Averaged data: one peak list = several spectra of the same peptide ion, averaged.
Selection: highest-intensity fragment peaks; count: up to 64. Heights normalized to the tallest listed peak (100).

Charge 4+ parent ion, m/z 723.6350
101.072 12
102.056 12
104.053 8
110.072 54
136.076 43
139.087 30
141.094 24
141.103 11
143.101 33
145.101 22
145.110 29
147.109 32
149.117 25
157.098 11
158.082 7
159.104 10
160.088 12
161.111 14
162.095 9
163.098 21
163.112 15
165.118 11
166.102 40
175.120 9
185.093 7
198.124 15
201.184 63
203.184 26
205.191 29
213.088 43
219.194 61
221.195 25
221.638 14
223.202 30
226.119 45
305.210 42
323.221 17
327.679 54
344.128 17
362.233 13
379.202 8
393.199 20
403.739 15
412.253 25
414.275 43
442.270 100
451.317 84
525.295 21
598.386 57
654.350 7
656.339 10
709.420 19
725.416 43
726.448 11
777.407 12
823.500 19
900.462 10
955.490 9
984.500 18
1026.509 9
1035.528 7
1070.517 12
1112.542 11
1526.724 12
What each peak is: 101.072 = immonium Q | 102.056 = immonium E | 104.053 = immonium M | 110.072 = immonium H | 221.638 = b1²⁺ | 305.210 = cleaved tag | 327.679 = b3²⁺ | 344.128 = internal PDM | 393.199 = b4²⁺ | 403.739 = y4-NH3²⁺ | 412.253 = y4²⁺ | 414.275 = a1 | 442.270 = b1 | 451.317 = y1 | 598.386 = y2 | 654.350 = b3 | 709.420 = y3-NH3 | 726.448 = y3 | 777.407 = b11²⁺ | 823.500 = y4 | 984.500 = b15²⁺ | 1026.509 = b16-NH3²⁺
Proposed peptide: [iTRAQ8plex]-HPDMLTSVRPN[Deamidated]GLEDTPQFK[iTRAQ8plex] - highly likely, 90%
Modifications: an iTRAQ 8-plex tag on the N-terminus, deamidation on N11 and an iTRAQ 8-plex tag on K20; Formula: C113[13C]14H203N33[15N]2O39S; Protein match: Multidrug efflux pump subunit AcrB (acrB, P31224); Order not shown by the fragments: P2-D3, L5-N11, G12-D15

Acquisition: This one is from Escherichia coli. Fragmentation used: HCD.